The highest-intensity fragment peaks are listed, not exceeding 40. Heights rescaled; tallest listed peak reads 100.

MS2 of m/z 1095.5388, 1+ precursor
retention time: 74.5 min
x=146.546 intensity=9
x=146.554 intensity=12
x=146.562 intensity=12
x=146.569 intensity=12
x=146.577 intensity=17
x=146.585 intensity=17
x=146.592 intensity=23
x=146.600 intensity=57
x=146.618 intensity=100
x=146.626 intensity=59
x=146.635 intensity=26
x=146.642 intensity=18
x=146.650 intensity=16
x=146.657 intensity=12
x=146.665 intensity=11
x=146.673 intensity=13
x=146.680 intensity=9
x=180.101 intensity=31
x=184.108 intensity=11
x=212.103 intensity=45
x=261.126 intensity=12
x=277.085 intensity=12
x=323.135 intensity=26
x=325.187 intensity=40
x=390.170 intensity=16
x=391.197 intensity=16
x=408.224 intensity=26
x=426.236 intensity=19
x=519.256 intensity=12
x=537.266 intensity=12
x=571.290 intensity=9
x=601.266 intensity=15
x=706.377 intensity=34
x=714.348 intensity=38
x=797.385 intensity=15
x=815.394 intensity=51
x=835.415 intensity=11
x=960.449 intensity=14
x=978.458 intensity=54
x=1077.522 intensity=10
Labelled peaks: 706.377 -> y6, 835.415 -> y7, 261.126 -> b2, 390.170 -> b3, 601.266 -> b5, 714.348 -> b6, 815.394 -> b7, 978.458 -> b8, 537.266 -> b5-CH4SO, 797.385 -> b7-H2O, 960.449 -> b8-H2O, 1077.522 -> precursor-H2O, 325.187 -> int PNL, 426.236 -> int PNLT
Matches: {"IM[+15.9949]EPNLTYV": "99%"}
PTMs: oxidation on M2
Theoretical neutral mass: 1094.5318 Da
Matched intensity: 36%
Cleavages seen: 6 of 8
From protein: H(+)/Cl(-) exchange transporter 6 (CLCN6, P51797)
Protein positions: 604-612
Protein's organism: Homo sapiens

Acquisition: Origin (species): Homo sapiens. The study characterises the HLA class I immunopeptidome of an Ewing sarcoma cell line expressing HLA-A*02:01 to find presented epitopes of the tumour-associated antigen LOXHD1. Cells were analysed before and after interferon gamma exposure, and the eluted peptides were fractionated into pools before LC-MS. Experimental condition: run type: fraction series; strain: SK-N-MC expressing HLA-A*02:01; material: cells; health: Ewing sarcoma; treatment: untreated; extract: HLA class I peptides (bb7.2 immunoprecipitation); fraction: 3. Data were acquired on peptides that had not been treated with a protease. Run on Orbitrap Fusion.